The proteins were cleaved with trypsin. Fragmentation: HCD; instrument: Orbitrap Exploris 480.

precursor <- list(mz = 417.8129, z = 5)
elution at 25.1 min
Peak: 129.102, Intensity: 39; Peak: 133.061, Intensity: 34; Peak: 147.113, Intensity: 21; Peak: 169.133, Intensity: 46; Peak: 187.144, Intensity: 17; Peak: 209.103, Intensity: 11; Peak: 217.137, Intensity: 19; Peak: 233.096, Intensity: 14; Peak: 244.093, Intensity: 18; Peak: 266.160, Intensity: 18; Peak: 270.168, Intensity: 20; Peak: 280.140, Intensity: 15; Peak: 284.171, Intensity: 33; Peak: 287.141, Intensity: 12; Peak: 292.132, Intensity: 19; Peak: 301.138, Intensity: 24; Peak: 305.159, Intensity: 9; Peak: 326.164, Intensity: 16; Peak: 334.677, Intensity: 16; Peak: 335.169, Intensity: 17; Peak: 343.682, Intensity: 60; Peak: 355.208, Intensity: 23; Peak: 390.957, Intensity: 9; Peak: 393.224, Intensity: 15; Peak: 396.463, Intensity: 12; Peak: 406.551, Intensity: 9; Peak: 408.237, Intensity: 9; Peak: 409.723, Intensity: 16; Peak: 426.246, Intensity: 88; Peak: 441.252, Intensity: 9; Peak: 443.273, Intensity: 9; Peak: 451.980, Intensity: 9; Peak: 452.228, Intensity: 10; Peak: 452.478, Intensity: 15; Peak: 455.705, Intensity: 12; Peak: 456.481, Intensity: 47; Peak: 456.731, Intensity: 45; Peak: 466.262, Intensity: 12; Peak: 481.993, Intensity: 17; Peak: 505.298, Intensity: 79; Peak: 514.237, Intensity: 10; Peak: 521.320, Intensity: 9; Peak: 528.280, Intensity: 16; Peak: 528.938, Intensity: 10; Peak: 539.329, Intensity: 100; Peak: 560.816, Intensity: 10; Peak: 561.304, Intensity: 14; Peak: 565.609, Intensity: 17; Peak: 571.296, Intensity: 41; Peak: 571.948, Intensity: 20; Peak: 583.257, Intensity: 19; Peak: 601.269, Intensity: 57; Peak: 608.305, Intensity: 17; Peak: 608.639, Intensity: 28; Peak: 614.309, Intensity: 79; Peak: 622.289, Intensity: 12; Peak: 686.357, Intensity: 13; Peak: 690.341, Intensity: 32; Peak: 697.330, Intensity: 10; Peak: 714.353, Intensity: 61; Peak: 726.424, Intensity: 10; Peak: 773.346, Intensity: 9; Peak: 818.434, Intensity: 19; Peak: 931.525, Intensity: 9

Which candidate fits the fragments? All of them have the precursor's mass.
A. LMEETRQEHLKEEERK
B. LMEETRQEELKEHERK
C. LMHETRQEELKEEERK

LMEETRQEHLKEEERK, candidate A. b and y ions with a match: 10 for A, 4 for B and 8 for C.

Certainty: very strong
Assigned peaks: {"y1-18": 129.102, "y1": 147.113, "a2": 217.137, "y6^2": 409.723, "y7^2": 466.262, "y12^3": 528.280, "y4": 561.304, "y13^3": 571.296, "y14^3": 614.309, "y5": 690.341, "y6": 818.434, "y7": 931.525}